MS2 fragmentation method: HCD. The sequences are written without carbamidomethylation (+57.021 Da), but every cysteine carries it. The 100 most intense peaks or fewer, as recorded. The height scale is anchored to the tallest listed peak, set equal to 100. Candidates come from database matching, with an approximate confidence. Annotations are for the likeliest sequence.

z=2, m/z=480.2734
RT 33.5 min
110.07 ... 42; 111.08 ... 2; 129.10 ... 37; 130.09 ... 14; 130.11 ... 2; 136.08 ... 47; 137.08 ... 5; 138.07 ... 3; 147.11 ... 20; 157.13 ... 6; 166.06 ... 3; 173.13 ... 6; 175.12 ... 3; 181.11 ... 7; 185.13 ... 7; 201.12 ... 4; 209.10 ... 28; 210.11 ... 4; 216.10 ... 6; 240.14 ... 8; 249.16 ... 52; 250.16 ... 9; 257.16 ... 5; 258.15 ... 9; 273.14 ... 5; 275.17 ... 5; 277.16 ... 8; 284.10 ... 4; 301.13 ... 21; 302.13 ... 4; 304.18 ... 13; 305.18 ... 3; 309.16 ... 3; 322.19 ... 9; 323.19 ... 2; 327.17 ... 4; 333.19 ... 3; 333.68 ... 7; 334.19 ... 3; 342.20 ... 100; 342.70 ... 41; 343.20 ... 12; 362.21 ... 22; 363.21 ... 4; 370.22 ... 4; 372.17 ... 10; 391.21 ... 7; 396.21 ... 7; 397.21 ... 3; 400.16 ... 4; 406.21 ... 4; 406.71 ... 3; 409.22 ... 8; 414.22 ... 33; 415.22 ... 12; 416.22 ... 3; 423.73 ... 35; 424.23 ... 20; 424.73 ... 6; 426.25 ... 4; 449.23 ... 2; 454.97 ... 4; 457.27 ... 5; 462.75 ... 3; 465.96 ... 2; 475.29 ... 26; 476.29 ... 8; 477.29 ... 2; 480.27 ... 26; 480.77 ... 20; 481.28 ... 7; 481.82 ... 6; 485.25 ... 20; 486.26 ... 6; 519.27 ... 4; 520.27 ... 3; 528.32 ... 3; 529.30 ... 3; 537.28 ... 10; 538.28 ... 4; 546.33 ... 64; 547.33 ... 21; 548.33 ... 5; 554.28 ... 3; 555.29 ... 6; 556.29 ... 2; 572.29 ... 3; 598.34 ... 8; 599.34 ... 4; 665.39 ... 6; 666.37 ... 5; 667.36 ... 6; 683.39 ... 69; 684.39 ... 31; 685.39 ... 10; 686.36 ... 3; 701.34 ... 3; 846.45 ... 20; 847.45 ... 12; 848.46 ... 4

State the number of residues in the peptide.
8 residues long.

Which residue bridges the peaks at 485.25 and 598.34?
That is a gap of 113.09, so it matches leucine or isoleucine (L/I) (residue mass 113.08).

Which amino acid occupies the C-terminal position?
Lysine, written K.

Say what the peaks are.
147.11  y1
275.17  y2
362.21  y3
475.29  y4
546.33  y5
683.39  y6
342.20  y6^2+
846.45  y7
423.73  y7^2+
277.16  b2
414.22  b3
485.25  b4
598.34  b5
129.10  y1-H2O
130.09  y1-NH3
257.16  y2-H2O
258.15  y2-NH3
528.32  y5-H2O
529.30  y5-NH3
333.19  y6-H2O^2+
333.68  y6-NH3^2+
396.21  b3-H2O
667.36  b6-H2O
249.16  a2
480.27  prec^2+
157.13  internal AL-CO
173.13  internal LS-CO
181.11  internal HA-CO
185.13  internal AL
201.12  internal LS
209.10  internal HA
216.10  internal SQ
273.14  internal YH-CO
301.13  internal YH
322.19  internal HAL
372.17  internal YHA
409.22  internal HALS
110.07  imm H
136.08  imm Y
111.08  imm H isotope
130.11  y1-H2O isotope
137.08  imm Y isotope
210.11  internal HA isotope
250.16  a2 isotope
302.13  internal YH isotope
323.19  internal HAL isotope
334.19  y6-NH3^2+ isotope
342.70  y6^2+ isotope
343.20  y6^2+ 2nd isotope
363.21  y3 isotope
397.21  b3-H2O isotope
415.22  b3 isotope
416.22  b3 2nd isotope
424.23  y7^2+ isotope
424.73  y7^2+ 2nd isotope
476.29  y4 isotope
480.77  prec^2+ isotope
481.28  prec^2+ 2nd isotope
486.26  b4 isotope
547.33  y5 isotope
548.33  y5 2nd isotope
599.34  b5 isotope
684.39  y6 isotope
847.45  y7 isotope
848.46  y7 2nd isotope

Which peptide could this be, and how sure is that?
IYHALSQK (high)